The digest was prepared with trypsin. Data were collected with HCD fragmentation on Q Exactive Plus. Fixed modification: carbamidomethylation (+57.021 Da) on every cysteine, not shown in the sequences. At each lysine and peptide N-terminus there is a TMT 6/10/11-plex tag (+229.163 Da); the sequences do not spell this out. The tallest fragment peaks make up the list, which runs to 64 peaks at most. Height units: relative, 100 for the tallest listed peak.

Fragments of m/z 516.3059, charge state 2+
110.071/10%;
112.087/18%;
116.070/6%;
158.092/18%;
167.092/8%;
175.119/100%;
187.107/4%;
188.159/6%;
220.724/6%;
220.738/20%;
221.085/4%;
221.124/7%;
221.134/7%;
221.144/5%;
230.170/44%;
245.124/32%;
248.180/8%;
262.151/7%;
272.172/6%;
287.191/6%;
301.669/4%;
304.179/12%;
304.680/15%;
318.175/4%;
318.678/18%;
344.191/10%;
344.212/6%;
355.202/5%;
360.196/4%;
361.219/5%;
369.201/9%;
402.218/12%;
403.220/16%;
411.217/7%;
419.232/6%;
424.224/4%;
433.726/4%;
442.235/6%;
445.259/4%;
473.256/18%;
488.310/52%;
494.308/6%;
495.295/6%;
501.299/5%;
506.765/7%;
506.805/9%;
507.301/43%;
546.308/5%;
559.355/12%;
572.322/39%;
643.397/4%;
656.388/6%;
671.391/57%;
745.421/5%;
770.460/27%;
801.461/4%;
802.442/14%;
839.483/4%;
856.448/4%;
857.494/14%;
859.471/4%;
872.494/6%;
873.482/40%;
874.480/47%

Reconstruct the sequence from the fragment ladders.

Precursor m/z 516.3059, charge 2+, neutral mass 1030.597 Da.

Starting from water plus a proton (19.018), the y series reads from the C-terminus:
y1 175.119: +156.101 = R
y2 262.151: +87.032 = S
y3 361.219: +99.068 = V
y5 559.355: +198.136 = maybe V + V
y(n) 745.421: +186.066 = a gap that fits W, or A + D, or E + G (order open)
Gap from the last y ion to MH+: 286.18 = G with the terminal +229.16

b series, read from the N-terminus, starting from a proton (1.007):
b1 287.191: +286.184 = G with the terminal +229.16
b2 344.212: +57.021 = G
b3 473.256: +129.044 = E
b4 572.322: +99.066 = V
b5 671.391: +99.069 = V
b6 770.460: +99.069 = V
b7 857.494: +87.034 = S
The last b ion falls 156.10 short of MH+ minus water, which corresponds to R

The peptide assignment is GGEVVVSR, for which the calculated mass is 1030.597 Da.

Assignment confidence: near certain, 99%
Fragment ions:
  112.09 immonium R-NH3
  158.09 y1-NH3
  175.12 y1
  187.11 VS internal
  230.17 whole tag
  245.12 y2-NH3
  262.15 y2
  287.19 b1
  344.19 y3-NH3
  344.21 b2
  361.22 y3
  445.26 a3
  473.26 b3
  507.30 parent-H2O(2+)
  559.36 y5
  572.32 b4
  643.40 a5
  671.39 b5
  745.42 y7
  770.46 b6
  839.48 b7-H2O
  857.49 b7